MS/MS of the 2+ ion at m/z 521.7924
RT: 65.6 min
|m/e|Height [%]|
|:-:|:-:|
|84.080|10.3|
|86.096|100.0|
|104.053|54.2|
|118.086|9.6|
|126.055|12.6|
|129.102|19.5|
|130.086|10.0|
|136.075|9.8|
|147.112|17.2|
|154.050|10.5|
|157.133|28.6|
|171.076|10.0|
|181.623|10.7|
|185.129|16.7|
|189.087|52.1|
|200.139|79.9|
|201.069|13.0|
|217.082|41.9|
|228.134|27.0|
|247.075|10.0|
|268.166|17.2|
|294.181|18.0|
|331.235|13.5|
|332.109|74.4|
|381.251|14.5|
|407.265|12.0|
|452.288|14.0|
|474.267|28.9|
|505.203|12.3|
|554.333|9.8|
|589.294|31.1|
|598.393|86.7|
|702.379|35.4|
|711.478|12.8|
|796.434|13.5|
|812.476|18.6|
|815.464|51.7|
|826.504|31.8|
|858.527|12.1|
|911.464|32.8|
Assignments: 147.11 [y1], 331.24 [y3], 598.39 [y6], 711.48 [y7], 826.50 [y8], 217.08 [b2], 332.11 [b3], 129.10 [y1-H2O], 130.09 [y1-NH3], 200.14 [y2-H2O], 189.09 [a2], 157.13 [internal LA-CO], 185.13 [internal LA], 268.17 [internal LPG], 381.25 [internal LPGI], 452.29 [internal PGILA], 84.08 [Imm-K-NH3], 86.10 [Imm-L/I]
Candidates, best first: {"SEDLPGILAK": 0.99}
Modified residues: none | Elemental formula: C46H79N11O16 | Error: -0.4 ppm | Cleavages seen: 5 of 9 | Precursor neutral mass: 1041.570 Da | Specificity: one end was not made by the enzyme | Order taken from the database: S1-E2, P5-I7, L8-A9

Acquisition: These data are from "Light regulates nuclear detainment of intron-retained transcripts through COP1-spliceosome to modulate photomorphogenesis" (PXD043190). Sample from Arabidopsis thaliana. enzyme=trypsin. Peptides were fragmented with HCD and the spectra were recorded on Orbitrap Fusion.